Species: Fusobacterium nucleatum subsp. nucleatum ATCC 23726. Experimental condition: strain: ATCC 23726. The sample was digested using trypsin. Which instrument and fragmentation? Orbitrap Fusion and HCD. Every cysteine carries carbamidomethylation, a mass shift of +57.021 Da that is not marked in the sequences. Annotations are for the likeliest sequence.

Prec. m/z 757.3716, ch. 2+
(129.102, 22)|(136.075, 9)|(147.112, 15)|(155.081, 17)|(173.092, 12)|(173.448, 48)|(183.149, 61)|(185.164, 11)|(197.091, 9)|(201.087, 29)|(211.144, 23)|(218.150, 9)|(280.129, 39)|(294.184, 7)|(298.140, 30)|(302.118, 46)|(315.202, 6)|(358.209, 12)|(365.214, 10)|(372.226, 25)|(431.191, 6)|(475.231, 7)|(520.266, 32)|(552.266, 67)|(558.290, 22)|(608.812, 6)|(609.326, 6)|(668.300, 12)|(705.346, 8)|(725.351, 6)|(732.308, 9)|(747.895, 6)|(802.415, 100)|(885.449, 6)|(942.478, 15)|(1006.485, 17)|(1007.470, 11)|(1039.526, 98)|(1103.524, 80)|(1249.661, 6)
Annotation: 147.112: y(1); 218.150: y(2); 315.202: y(3); 372.226: y(4); 558.290: y(6); 705.346: y(7); 802.415: y(8); 475.231: y(9) 2+; 1006.485: y(10); 1103.524: y(11); 552.266: y(11) 2+; 608.812: y(12) 2+; 201.087: b(2); 298.140: b(3); 129.102: y(1)-H2O; 885.449: y(9)-CH4SO; 942.478: y(10)-CH4SO; 1039.526: y(11)-CH4SO; 520.266: y(11)-CH4SO 2+; 1249.661: y(13)-CH4SO; 280.129: b(3)-H2O; 173.092: a(2); 155.081: internal PG; 183.149: internal PL-CO; 211.144: internal PL; 302.118: internal PGM[Oxidation]; 431.191: internal PFGE
Candidate peptides:
1. EAPLPGM[Oxidation]PFGEGPAK | 0.99
Calculated mass: 1512.7283 Da
Explained intensity: 84%
Backbone bonds with an ion: 12 of 14
Protein match: Putative dipeptidase (pepD2, D5RFX7)
Residues: 29-43
Organism: Fusobacterium nucleatum
Residues the ladder does not order: E1-A2, G10-E11